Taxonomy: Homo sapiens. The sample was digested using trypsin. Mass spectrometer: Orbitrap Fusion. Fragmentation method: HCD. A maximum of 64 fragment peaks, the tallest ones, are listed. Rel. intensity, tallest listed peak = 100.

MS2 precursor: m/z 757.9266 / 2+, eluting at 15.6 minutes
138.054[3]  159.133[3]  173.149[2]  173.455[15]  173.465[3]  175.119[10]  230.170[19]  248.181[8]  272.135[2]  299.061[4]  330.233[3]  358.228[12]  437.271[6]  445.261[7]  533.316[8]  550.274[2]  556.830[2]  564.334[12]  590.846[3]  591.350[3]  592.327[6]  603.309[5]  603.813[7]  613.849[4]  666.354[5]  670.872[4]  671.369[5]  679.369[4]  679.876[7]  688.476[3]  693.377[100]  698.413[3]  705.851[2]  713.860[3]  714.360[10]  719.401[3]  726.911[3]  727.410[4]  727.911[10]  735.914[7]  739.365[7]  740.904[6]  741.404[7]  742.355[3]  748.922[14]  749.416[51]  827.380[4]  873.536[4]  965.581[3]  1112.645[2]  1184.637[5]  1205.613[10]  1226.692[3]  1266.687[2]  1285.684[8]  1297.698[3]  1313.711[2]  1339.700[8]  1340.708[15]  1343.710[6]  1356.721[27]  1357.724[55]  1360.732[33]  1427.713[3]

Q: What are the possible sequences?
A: (+229.16)-TK(+229.16)YNFNNR
Est. probability: 99%
Alternatives: -

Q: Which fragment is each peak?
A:
ion	m/z
y1	175.119
tag ion	230.170
y2-NH3	272.135
y4	550.274
b5++	556.830
b6++	613.849
b7++	670.872
b7++ isotope	671.369
b2	688.476
precursor-H2O++	748.922
precursor-NH3++	749.416
y6	827.380
b4	965.581
b5	1112.645
y7	1184.637
b6	1226.692

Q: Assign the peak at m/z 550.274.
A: m/z 550.274: y4, the last 4 residues (FNNR), charge 1+.

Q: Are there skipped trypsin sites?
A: Missed sites: 1, after K2.

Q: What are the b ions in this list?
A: b2, b4, b5, b6 and b7.

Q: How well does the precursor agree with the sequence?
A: Expected m/z 757.9276; deviation -1.4 ppm.